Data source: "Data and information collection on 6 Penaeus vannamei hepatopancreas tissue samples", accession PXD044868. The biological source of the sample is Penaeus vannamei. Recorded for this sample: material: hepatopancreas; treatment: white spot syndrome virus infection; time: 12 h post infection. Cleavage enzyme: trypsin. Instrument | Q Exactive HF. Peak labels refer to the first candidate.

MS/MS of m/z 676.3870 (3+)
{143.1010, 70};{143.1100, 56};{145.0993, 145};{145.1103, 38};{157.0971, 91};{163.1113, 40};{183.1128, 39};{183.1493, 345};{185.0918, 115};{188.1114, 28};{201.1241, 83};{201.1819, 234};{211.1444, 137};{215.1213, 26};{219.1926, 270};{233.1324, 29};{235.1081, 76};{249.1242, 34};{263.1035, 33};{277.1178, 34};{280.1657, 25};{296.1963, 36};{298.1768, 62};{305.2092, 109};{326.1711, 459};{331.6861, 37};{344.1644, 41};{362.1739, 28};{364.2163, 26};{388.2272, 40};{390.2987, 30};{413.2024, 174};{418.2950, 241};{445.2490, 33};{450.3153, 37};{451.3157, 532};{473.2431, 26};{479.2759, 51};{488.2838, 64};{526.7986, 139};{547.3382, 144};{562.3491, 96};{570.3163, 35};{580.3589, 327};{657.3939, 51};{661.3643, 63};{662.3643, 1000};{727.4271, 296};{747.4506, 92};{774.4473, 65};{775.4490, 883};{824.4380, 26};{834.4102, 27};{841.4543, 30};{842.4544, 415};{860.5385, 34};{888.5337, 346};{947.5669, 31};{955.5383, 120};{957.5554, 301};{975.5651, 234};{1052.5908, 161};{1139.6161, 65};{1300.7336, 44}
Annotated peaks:
y1 +K[+304.2054] 451.3157
y2 +E 580.3589
y3 +F 727.4271
y3^2 364.2163
y4 +D 842.4544
y5 +L 955.5383
y6 +P 1052.5908
y6^2 526.7986
y7 +S 1139.6161
y7^2 570.3163
b1 +[+304.2054]-L 418.2950
b2 +E 547.3382
b3 +D 662.3643
b4 +L 775.4490
b5 +I 888.5337
b6 +S 975.5651
b9 +PLD 1300.7336
y2-H2O 562.3491
y4-H2O 824.4380
b6-H2O 957.5554
a1 390.2987
a4 747.4506
a5 860.5385
a6 947.5669
int(SP-CO) 157.0971
int(IS-H2O) 183.1128
int(PL-CO) 183.1493
int(SP) 185.0918
int(IS) 201.1241
int(PL) 211.1444
int(DF-CO) 235.1081
int(FE-CO) 249.1242
int(DF) 263.1035
int(FE) 277.1178
int(ISP-H2O) 280.1657
int(ISP) 298.1768
int(PLD) 326.1711
int(SPLD) 413.2024
Suggested sequence: [+304.2054]-LEDLISPLDFEK[+304.2054]
Probability correct: 99%
PTMs: an iTRAQ 8-plex tag on the N-terminus and an iTRAQ 8-plex tag on K12
Chemical formula: C79[13C]14H151N19[15N]2O28
Precursor mass error: -2.8 ppm
Protein match: 4F2 cell-surface antigen heavy chain (C7M84_018064, A0A3R7PZ26)
Protein's organism: Penaeus vannamei
Neutral mass: 2026.139 Da
Cleavage: one end was not made by the enzyme